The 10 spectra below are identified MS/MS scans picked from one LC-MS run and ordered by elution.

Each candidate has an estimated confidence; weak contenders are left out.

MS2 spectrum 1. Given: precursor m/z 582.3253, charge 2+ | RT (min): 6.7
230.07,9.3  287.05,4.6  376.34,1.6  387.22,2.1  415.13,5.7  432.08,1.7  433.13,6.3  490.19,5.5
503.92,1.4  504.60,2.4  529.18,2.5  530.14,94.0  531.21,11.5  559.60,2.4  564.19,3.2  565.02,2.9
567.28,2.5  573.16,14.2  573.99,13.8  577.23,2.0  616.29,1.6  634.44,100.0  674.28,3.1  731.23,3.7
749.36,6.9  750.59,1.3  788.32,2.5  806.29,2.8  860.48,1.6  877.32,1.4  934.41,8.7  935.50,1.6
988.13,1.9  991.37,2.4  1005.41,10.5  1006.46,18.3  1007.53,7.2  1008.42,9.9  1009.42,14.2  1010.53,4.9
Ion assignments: y2 (433.13), y3 (490.19), y5 (634.44), y6 (749.36), b1 (287.05), b3 (530.14), b5 (674.28), b6 (731.23), b7 (788.32), y5-H2O (616.29), a2 (387.22), p-H2O++ (573.16), b3 isotope (531.21)
Top candidate: [TMT6plex]-GQDGSGGK[TMT6plex]
Reliability: almost certain, 99%

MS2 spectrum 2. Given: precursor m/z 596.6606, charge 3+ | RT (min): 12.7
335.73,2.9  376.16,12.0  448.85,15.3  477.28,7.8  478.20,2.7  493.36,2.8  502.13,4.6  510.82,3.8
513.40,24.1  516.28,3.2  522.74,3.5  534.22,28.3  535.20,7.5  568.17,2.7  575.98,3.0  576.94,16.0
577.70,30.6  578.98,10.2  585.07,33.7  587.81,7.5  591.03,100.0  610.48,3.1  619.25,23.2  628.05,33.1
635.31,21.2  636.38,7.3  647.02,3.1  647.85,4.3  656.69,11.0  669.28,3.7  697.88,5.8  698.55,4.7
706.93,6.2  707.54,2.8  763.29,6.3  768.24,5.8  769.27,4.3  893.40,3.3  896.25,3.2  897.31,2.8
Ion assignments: y1 (376.16), y2 (477.28), y3 (534.22), y4 (635.31), y5 (763.29), y7++ (510.82), b4 (669.28), b5 (768.24), b6++ (448.85), b7++ (513.40), b8++ (577.70), b9++ (628.05), b10++ (656.69), b11++ (706.93), y3-H2O (516.28), b9-NH3++ or b9-H2O++ (619.25), y2 isotope (478.20), y3 isotope (535.20), y4 isotope (636.38)
Top candidate: [TMT6plex]-SHSQVQEQTGTK[TMT6plex]
Reliability: almost certain, 99%

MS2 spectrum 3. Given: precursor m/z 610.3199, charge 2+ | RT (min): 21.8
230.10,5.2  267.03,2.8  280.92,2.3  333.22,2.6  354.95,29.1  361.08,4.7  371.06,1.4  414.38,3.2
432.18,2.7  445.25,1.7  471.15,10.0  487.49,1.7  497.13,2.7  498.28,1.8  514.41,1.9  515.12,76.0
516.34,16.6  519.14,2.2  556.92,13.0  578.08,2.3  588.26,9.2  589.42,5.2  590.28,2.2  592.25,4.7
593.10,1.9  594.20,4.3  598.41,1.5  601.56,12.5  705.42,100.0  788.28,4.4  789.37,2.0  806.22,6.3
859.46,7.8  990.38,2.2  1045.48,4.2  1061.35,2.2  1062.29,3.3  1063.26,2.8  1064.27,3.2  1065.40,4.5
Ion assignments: y5 (515.12), y9 (859.46), b1 (361.08), b2 (432.18), b3 (519.14), b5 (705.42), b6 (806.22), b9 (1045.48), y5-H2O (497.13), a1 (333.22), p-H2O++ (601.56)
Top candidate: [TMT6plex]-MASADTPAAR
Reliability: almost certain, 99%

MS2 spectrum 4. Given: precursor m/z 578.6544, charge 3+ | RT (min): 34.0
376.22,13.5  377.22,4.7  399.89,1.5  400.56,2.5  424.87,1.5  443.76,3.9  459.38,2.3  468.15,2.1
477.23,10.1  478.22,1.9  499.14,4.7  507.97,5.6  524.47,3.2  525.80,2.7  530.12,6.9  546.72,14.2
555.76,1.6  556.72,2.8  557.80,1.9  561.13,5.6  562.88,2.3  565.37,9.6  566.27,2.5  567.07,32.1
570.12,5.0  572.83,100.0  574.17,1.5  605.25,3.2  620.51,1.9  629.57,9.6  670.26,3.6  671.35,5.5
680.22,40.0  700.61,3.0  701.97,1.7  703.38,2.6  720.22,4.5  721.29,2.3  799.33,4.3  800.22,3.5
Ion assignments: y1 (376.22), y2 (477.23), y3 (605.25), y4 (720.22), y6++ (468.15), b4 (670.26), b5 (799.33), b6++ (443.76), b8++ (565.37), b9++ (629.57), b10++ (680.22), p-H2O+++ (572.83), y1 isotope (377.22), y2 isotope (478.22), y4 isotope (721.29)
Top candidate: [TMT6plex]-AQLQESQDQTK[TMT6plex]
Reliability: almost certain, 99%

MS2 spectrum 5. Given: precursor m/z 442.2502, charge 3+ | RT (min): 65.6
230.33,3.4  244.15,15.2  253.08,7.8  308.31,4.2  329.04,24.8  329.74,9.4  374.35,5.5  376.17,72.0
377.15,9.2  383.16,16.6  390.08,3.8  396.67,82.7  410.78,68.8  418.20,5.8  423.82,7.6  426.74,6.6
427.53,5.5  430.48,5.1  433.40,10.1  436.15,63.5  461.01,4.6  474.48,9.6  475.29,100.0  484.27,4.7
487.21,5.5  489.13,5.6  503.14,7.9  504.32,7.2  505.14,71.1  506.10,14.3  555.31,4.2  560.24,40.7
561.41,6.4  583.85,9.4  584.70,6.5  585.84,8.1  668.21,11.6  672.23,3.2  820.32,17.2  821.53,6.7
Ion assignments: y1 (376.17), y2 (505.14), y2++ (253.08), y3 (668.21), y4++ (383.16), b2 (503.14), b3 (560.24), b4++ (329.04), b5 (820.32), b5++ (410.78), b6++ (475.29), y2-H2O (487.21), p-H2O+++ (436.15), y1 isotope (377.15), y2 isotope (506.10), b3 isotope (561.41)
Top candidate: [TMT6plex]-LC[Carbamidomethyl]GPYEK[TMT6plex]
Reliability: almost certain, 98%

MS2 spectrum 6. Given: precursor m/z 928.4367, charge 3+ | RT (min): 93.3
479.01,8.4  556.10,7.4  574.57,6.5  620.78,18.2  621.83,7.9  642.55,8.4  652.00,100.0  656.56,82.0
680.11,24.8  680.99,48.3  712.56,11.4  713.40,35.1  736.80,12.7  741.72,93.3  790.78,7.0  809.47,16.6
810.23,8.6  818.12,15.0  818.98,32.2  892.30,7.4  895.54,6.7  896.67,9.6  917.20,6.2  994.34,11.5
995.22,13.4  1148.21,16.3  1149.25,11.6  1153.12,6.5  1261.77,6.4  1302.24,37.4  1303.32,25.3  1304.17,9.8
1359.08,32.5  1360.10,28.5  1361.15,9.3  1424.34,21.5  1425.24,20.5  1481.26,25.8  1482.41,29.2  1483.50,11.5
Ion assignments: y4 (479.01), y11 (1148.21), y11++ (574.57), y13 (1302.24), y13++ (652.00), y14 (1359.08), y14++ (680.11), y15++ (736.80), b7++ (556.10), b8++ (620.78), b9++ (656.56), b10 (1424.34), b10++ (712.56), b11++ (741.72), b15++ (895.54), b20++ (1153.12), b22++ (1261.77), y13-H2O++ (642.55), b13-H2O++ (809.47), b13++ or y23+++ (818.12), b17++ or y9 (994.34), y11 isotope (1149.25), y13 isotope (1303.32), y14 isotope (1360.10), b10 isotope (1425.24)
Top candidate: [TMT6plex]-THC[Carbamidomethyl]LELQEALGPGPGPTSDDGC[Carbamidomethyl]SR
Reliability: highly likely, 90%

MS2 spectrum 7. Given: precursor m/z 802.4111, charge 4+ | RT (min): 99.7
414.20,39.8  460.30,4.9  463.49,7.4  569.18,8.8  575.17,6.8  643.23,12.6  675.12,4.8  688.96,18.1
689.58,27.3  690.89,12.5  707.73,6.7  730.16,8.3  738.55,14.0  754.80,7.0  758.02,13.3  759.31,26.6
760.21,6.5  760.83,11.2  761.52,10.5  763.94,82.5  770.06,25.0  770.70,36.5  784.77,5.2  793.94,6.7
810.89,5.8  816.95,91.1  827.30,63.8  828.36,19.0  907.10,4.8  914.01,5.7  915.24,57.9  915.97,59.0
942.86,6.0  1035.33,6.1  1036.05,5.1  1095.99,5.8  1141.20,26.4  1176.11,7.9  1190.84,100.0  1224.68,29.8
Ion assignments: y7 (643.23), y8 (730.16), y9 (827.30), y9++ (414.20), y14++ (689.58), y15++ (738.55), y18++ (914.01), y19++ (942.86), y21++ (1035.33), y24++ (1176.11), y25++ (1224.68), y25+++ (816.95), b4 (575.17), b6 (759.31), b17++ (915.24), b21++ (1141.20), b22++ (1190.84), y6-NH3 or b10++ (569.18), y21+++ or b13++ (690.89), b6 isotope (760.21), y9 isotope (828.36)
Top candidate: [TMT6plex]-SSGNPSPPALGEGPRPVPPPC[Carbamidomethyl]VPSGGGAPER
Reliability: highly likely, 90%

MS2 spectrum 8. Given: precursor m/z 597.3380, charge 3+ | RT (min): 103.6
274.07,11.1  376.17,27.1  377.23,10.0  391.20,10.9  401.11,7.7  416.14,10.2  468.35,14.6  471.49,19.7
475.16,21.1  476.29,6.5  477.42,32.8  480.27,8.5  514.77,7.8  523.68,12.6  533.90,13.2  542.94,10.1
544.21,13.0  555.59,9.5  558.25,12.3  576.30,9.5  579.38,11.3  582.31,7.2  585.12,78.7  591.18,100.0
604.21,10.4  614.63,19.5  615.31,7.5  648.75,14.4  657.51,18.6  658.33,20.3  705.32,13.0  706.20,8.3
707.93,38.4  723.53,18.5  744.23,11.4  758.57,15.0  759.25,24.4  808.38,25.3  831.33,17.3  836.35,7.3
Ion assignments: y2 (274.07), y5 (544.21), y8 (831.33), b7++ (401.11), b9++ (480.27), b14++ (723.53), b16++ (808.38), b11-H2O++ (558.25), y4 or y8++ (416.14), y11++ or b10++ (523.68), y7 or b6 (744.23), p-H2O+++ (591.18)
Top candidate: [TMT6plex]-LGSSGLGSASSIQAAVR
Reliability: highly likely, 90%

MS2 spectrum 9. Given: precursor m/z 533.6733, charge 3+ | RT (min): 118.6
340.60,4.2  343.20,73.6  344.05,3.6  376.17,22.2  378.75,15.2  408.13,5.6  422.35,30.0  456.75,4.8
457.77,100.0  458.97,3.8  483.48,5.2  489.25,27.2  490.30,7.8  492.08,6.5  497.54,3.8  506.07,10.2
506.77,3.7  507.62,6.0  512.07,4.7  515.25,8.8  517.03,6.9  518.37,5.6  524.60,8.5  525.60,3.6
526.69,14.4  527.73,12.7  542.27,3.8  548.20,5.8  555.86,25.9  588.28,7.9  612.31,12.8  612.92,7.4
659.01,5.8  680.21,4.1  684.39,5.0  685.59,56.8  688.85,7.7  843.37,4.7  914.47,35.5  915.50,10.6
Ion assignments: y1 (376.17), y2 (489.25), y3 (588.28), y4 (685.59), y5++ (378.75), b1 (343.20), b4 (680.21), b4++ (340.60), b5 (843.37), b5++ (422.35), b6 (914.47), b6++ (457.77), b7++ (506.07), b8++ (555.86), b9++ (612.31), y2 isotope (490.30), b6 isotope (915.50)
Top candidate: [TMT6plex]-LHSLYAPVIK[TMT6plex]
Reliability: almost certain, 99%

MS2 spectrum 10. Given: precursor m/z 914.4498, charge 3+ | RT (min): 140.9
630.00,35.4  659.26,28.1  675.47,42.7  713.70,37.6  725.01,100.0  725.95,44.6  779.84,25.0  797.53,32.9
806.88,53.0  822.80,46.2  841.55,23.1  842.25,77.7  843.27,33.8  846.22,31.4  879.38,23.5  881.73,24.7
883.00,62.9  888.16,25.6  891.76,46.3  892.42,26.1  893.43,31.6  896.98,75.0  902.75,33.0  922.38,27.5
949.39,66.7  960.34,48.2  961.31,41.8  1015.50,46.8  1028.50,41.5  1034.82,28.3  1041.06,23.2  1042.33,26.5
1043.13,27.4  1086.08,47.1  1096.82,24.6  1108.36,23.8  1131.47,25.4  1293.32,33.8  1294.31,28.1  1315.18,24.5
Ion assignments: y6 (659.26), y8 (960.34), y11 (1293.32), b11++ (675.47), b12++ (725.01), b13++ (806.88), b14++ (842.25), b15++ (891.76), b16++ (949.39), b7-H2O (879.38), y9-NH3 or b17++ (1042.33), y11 isotope (1294.31)
Top candidate: [TMT6plex]-LATDLPGHADEVYAVDWSPDGQR
Reliability: highly likely, 90%

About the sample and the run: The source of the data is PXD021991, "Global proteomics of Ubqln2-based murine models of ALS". Species listed for the study: Homo sapiens and Mus musculus. Sample conditions: material: hippocampus; tmt channels: Ubqln2 knockout and wild type littermates mixed; method: TMT10-plex SPS-MS3, Orbitrap Fusion; fraction: 11. The digest was prepared with trypsin. MS2 fragmentation method: CID. Fragment masses are of low resolution, good to about 0.5 m/z.